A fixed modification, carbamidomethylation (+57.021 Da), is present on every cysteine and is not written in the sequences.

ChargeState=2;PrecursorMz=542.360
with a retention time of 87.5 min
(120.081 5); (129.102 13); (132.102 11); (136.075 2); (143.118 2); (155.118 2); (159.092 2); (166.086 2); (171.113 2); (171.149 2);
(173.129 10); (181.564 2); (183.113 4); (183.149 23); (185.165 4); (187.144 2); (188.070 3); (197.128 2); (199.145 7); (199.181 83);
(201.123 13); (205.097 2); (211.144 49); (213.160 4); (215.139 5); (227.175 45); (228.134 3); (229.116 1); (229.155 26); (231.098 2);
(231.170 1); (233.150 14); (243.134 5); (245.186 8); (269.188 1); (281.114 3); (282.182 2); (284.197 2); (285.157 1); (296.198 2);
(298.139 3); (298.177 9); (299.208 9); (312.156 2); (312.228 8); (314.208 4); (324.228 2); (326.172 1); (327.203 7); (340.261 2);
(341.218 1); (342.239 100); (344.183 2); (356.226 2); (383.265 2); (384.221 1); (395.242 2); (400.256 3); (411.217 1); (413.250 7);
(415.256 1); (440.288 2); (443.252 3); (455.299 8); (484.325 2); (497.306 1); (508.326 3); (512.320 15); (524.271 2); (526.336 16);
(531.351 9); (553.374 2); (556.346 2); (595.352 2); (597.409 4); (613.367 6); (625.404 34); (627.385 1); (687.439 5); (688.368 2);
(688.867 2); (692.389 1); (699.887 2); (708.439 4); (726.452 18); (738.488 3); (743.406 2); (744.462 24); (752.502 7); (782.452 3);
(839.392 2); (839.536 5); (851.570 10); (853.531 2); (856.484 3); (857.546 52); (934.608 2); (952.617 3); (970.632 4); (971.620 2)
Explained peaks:
ion	m/z
y1	132.102
a2	199.181
y2-H2O	215.139
b2	227.175
int(LGG)	228.134
y2	233.150
int(ILG)	284.197
int(VKA)	299.208
y3-H2O	314.208
int(LGGV)	327.203
b3	340.261
int(ILGG)	341.218
int(KAVT)	400.256
y5	531.351
b6	553.374
y7	687.439
y8-H2O	726.452
y8	744.462
b8	752.502
y9-H2O	839.536
b9	851.570
y9	857.546
b10-H2O	934.608
b10	952.617
y10	970.632
Putative peptide: IILGGVKAVTL
Assignment confidence: firm
Modifications: none
Calculated monoisotopic mass: 1082.7063 Da
Explained intensity: 41%
Backbone bonds with an ion: 8 of 10
Source protein: Ubiquitin-like modifier-activating enzyme 1 (UBA1, P22314)
Taxon: Homo sapiens
Precursor neutral mass: 1082.705 Da
Peptide ends: one end was not made by the enzyme
Order not shown by the fragments: G5-V6, K7-A8

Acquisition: Sample: Homo sapiens. Digestion protease: chymotrypsin. Instrument and fragmentation method: Orbitrap Eclipse, HCD.